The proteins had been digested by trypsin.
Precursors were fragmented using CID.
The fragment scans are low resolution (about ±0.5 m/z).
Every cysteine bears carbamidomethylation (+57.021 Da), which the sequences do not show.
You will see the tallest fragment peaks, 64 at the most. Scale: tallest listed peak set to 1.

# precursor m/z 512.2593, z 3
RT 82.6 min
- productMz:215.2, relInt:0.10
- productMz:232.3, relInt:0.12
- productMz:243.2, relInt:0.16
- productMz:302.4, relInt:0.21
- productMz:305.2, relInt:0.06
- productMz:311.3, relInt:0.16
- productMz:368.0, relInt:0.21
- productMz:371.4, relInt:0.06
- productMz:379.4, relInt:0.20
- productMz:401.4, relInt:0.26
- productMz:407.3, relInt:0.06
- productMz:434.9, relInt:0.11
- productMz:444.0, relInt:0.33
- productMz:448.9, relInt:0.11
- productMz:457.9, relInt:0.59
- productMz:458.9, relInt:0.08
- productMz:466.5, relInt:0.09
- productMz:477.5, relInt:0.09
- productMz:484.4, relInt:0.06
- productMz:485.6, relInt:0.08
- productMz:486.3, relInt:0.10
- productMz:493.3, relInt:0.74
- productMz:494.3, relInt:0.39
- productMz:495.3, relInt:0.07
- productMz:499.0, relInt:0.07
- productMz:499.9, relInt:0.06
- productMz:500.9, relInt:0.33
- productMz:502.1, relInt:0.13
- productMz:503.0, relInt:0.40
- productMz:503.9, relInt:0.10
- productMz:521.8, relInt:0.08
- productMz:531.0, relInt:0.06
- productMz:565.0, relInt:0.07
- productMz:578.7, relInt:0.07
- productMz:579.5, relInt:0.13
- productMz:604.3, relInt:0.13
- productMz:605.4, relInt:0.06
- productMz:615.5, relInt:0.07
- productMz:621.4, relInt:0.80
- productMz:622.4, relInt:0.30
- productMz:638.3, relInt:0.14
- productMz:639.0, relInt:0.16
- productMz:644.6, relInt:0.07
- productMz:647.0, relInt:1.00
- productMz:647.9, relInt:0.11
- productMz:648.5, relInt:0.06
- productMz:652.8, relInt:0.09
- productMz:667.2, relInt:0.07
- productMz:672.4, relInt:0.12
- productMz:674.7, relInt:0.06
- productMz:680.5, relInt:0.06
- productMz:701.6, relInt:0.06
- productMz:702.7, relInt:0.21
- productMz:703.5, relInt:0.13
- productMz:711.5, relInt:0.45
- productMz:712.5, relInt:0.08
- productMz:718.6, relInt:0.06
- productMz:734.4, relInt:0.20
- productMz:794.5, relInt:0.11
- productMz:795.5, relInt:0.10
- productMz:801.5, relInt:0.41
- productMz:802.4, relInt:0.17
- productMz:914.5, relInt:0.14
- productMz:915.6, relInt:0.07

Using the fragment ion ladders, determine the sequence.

Precursor at m/z 512.2593 and 3+, hence neutral mass 1533.756 Da.

The y-ion series, read from the C-terminus, with a start of 19.018 (water plus a proton):
y2 232.3: +213.3 = a gap that may be G + R, or N + V (this step gives no order)
y3 379.4: +147.1 = F
y4 493.3: +113.9 = N
y5 621.4: +128.1 = K/Q
y6 734.4: +113.0 = L/I
Final y -> MH+: 800.4 = a gap, not read here

b ladder (N-terminus first), start = proton (1.007):
b2 243.2: +242.2 = a gap that may be E + L/I, or K/Q + N (this step gives no order)
b3 371.4: +128.2 = K/Q
b4 486.3: +114.9 = D
b5 672.4: +186.1 = W
b6 801.5: +129.1 = E
b7 914.5: +113.0 = L/I

Reading, N- to C-terminus: [gap 242.2](K/Q)DWEL(K/Q)NF[gap 213.3] (unresolved stretches are given as masses). Any L could be I.

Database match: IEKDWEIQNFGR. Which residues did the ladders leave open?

IE weighs 242.127, for the gap of 242.2.
GR weighs 213.123, for the gap of 213.3.
The peptide's calculated mass is 1533.758 Da.

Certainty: high
What each peak is: 232.3: y2 +GR | 379.4: y3 +F | 493.3: y4 +N | 621.4: y5 +Q | 311.3: y5++ | 734.4: y6 +I | 368.0: y6++ | 647.0: y10++ | 711.5: y11++ +E | 243.2: b2 +IE | 371.4: b3 +K | 486.3: b4 +D | 672.4: b5 +W | 801.5: b6 +E | 401.4: b6++ | 914.5: b7 +I | 457.9: b7++ | 521.8: b8++ +Q | 604.3: y5-NH3 | 448.9: b7-H2O++ | 215.2: a2 or y2-NH3 | 605.4: y5-NH3 isotope | 622.4: y5 isotope | 802.4: b6 isotope | 915.6: b7 isotope